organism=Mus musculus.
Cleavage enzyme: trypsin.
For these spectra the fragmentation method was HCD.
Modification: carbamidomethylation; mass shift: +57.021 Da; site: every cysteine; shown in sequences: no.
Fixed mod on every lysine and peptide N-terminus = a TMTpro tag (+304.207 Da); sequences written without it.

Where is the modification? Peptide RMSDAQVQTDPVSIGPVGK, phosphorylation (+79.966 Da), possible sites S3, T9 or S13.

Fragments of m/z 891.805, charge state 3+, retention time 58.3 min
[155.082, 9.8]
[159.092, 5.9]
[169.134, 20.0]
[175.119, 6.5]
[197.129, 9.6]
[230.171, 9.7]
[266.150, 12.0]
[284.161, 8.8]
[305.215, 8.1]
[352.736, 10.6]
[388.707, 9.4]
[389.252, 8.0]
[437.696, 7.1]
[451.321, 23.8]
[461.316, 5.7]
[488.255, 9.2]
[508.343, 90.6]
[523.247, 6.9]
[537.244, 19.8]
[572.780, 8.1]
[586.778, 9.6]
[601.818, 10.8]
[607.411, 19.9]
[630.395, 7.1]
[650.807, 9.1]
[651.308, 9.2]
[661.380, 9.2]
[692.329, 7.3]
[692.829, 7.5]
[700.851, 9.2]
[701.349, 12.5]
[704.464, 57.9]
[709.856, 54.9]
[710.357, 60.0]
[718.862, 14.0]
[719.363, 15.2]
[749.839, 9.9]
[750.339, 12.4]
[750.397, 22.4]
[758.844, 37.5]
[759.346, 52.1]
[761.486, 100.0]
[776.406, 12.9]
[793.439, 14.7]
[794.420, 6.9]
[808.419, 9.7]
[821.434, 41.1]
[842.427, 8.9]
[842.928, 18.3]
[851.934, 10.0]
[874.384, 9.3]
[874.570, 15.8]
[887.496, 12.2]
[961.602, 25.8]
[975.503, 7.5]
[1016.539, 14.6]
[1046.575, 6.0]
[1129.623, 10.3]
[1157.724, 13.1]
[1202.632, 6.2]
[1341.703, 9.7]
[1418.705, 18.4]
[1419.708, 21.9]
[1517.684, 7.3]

b6(2+) at 537.244, b7(2+) at 586.778 and b4 at 874.384 will fit S3 but will not fit T9. What is seen for b6(2+) at 537.244, b10(2+) at 758.844 and y7 at 961.602 fits S3 and does not fit S13. Localized to S3: RMS(+79.97)DAQVQTDPVSIGPVGK.

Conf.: firm
Identified fragments:
* 451.321 = y1
* 508.343 = y2
* 607.411 = y3
* 704.464 = y4
* 352.736 = y4(2+)
* 761.486 = y5
* 874.570 = y6
* 961.602 = y7
* 1157.724 = y9
* 461.316 = b1
* 874.384 = b4
* 437.696 = b4(2+)
* 537.244 = b6(2+)
* 586.778 = b7(2+)
* 650.807 = b8(2+)
* 758.844 = b10(2+)
* 661.380 = b3-H3PO4
* 776.406 = b4-H3PO4
* 388.707 = b4-H3PO4(2+)
* 975.503 = b6-H3PO4
* 488.255 = b6-H3PO4(2+)
* 1202.632 = b8-H3PO4
* 601.818 = b8-H3PO4(2+)
* 692.329 = b9-H2O(2+)
* 1418.705 = b10-H3PO4
* 709.856 = b10-H3PO4(2+)
* 749.839 = b10-H2O(2+)
* 750.339 = b10-NH3(2+)
* 155.082 = int GP
* 169.134 = int PV-CO
* 197.129 = int PV
* 266.150 = int PVS-H2O
* 284.161 = int PVS
* 305.215 = cleaved tag
* 651.308 = b8(2+) M+1
* 692.829 = b9-H2O(2+) M+1
* 710.357 = b10-H3PO4(2+) M+1
* 759.346 = b10(2+) M+1
* 1419.708 = b10-H3PO4 M+1